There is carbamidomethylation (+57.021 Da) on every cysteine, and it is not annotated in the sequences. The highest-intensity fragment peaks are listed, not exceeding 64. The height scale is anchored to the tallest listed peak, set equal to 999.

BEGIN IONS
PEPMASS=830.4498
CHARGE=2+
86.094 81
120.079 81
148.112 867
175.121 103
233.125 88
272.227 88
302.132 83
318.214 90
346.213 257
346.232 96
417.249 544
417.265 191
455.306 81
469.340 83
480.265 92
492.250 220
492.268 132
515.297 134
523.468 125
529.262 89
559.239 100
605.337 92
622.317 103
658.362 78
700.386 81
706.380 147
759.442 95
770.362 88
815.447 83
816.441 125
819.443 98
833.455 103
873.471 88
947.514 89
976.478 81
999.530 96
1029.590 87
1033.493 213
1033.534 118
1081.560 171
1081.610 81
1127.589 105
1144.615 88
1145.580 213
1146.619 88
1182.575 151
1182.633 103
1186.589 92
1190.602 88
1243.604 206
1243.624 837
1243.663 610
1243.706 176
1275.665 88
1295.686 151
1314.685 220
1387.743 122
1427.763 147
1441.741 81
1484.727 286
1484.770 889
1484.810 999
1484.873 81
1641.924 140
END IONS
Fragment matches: y1 175.12; y5 759.44; y6 816.44; y7 976.48; y8 1033.49; y10 1243.62; y10^2+ 622.32; y11 1314.69; y12 1427.76; y13 1484.77; b2 233.13; b3 346.21; b4 417.25; b11 1186.59; a1 148.11; a3 318.21; imm L/I 86.09; imm F 120.08
Plausible peptides: {"[Dimethyl]-FGLAPLGCGWVIWR": "good"}
Modifications: dimethylation on the N-terminus
Formula: C81H118N20O16S
Explained intensity: 42%
Order not fixed by the main ion series: P5-L6, W10-V11, I12-W13

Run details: The sample was taken from Escherichia coli. Sample details: extract: phosphopeptide enrichment. Proteolysis was carried out with trypsin. Mass spectrometer used: TripleTOF 5600.